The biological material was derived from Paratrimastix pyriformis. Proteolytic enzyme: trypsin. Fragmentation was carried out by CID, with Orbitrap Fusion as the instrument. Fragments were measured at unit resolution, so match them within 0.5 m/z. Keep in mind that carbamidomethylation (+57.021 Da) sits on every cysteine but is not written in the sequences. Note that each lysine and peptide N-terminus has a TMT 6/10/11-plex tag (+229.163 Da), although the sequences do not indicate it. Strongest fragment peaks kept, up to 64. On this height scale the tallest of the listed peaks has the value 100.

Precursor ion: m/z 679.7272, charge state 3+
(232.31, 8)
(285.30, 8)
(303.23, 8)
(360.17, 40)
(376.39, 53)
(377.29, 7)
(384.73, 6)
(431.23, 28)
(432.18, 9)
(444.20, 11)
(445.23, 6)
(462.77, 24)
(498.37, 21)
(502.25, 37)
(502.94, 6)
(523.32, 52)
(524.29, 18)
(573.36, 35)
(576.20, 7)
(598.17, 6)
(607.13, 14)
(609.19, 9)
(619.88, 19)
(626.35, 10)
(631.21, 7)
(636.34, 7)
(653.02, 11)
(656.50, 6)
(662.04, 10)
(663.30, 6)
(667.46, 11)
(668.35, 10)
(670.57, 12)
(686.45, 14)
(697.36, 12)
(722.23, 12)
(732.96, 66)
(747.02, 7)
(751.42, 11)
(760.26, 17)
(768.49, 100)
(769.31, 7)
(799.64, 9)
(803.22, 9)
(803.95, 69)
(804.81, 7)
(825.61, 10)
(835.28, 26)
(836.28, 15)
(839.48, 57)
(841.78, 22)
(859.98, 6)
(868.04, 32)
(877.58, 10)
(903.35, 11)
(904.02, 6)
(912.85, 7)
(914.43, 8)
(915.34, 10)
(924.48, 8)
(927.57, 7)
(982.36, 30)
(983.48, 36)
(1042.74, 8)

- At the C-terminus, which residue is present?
  Arginine (R)

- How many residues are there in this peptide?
  Residue count: 20.

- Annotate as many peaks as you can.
  303.23 -> y3 | 360.17 -> y4 | 384.73 -> b6^2 | 431.23 -> y5 | 432.18 -> y5 isotope | 502.25 -> y6 | 573.36 -> y7 | 607.13 -> y13^2 | 619.88 -> b11^2 | 626.35 -> y14-18^2 | 662.04 -> y15-18^2 | 667.46 -> b12-18^2 | 686.45 -> y8 | 697.36 -> b5 | 732.96 -> b13^2 | 768.49 -> b6 or b14^2 | 803.95 -> b15^2 | 825.61 -> b7 | 839.48 -> b16^2 | 868.04 -> b17^2 | 904.02 -> b18^2 | 924.48 -> b8 | 927.57 -> y10

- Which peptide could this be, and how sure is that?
  GLPTVAGVADQILAAAGAGR
How sure: 99%
Alternatives: none

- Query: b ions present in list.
  b5, b6, b7, b8, b11, b13, b15, b16, b17 and b18.

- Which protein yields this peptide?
  Hydroxylamine reductase (PAPYR_368, A0ABQ8UW65), residues 366 to 385 (other genes whose proteins hold it: 1).

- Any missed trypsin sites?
  There are none.

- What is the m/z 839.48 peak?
  m/z 839.48: b16^2, the first 16 residues (GLPTVAGVADQILAAA), charge 2+.